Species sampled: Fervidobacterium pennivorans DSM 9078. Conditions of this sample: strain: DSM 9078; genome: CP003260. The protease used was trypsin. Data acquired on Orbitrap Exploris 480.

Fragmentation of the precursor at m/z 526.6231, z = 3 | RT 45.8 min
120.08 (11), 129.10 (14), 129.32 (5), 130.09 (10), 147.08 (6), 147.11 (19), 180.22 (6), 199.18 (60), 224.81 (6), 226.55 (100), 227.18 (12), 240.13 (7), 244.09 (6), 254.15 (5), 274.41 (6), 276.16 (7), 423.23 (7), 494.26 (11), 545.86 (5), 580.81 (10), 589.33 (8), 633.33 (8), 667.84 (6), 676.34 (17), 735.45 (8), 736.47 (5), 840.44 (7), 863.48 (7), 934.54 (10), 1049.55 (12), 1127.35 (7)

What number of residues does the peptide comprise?
A total of 14 residues.

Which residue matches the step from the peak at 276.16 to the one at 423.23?
The gap equals 147.07 and corresponds to phenylalanine (F), which has a residue mass of 147.07.

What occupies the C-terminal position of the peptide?
Lysine, K.

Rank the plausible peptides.
IISSQDAQKLAFEK (confident, 99%)

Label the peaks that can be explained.
Imm-F = 120.08, y1-H2O = 129.10, y1-NH3 = 130.09, y1 = 147.11, a2 = 199.18, b2 = 227.18, y2 = 276.16, y3 = 423.23, y4 = 494.26, y10-NH3^2+ = 580.81, y10^2+ = 589.33, y12-NH3^2+ = 667.84, y12^2+ = 676.34, y6 = 735.45, y8 = 934.54, y9 = 1049.55

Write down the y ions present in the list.
y1, y2, y3, y4, y6, y8, y9, y10 and y12.

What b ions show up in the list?
b2.

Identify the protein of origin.
ABC-type dipeptide transport system, periplasmic component (Ferpe_1837, H9UEE5), residues 254 to 267.